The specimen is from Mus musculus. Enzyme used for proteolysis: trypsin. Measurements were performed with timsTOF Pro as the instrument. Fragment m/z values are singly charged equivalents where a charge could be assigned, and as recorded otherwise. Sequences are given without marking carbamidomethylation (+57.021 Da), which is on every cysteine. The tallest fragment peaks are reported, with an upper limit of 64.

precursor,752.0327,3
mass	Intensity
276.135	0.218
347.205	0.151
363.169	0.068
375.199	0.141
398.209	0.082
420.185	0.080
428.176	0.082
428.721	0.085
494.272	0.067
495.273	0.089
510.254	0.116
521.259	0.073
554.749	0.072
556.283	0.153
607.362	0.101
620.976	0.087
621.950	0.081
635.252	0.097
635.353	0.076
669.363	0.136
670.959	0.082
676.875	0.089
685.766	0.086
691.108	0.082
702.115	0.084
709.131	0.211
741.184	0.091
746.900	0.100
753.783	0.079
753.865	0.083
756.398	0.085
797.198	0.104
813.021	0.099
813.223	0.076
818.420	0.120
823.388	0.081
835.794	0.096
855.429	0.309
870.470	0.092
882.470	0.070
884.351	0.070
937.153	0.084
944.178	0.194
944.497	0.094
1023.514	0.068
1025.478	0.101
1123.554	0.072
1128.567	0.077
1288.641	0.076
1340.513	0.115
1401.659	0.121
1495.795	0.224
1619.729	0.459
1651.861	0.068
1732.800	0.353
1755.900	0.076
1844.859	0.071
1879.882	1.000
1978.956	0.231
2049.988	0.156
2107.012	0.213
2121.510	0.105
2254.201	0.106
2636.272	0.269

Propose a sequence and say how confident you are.
FGAVFLW(diox)DTGSSVGEITGHNK (0.90)

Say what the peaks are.
398.209: y3 | 556.283: y5 | 669.363: y6 | 855.429: y8 | 521.259: y10++ | 1128.567: y11 | 1401.659: y14 | 1619.729: y15 | 1732.800: y16 | 1879.882: y17 | 1978.956: y18 | 2049.988: y19 | 1025.478: y19++ | 2107.012: y20 | 276.135: b3 | 375.199: b4 | 635.353: b6 | 1023.514: y10-H2O | 347.205: a4 | 607.362: a6

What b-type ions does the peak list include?
b3, b4 and b6.

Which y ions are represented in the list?
y3, y5, y6, y8, y10, y11, y14, y15, y16, y17, y18, y19 and y20.

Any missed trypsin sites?
Missed sites: 0.

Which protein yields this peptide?
WD repeat-containing protein 1 (Wdr1, O88342), residues 127 to 147.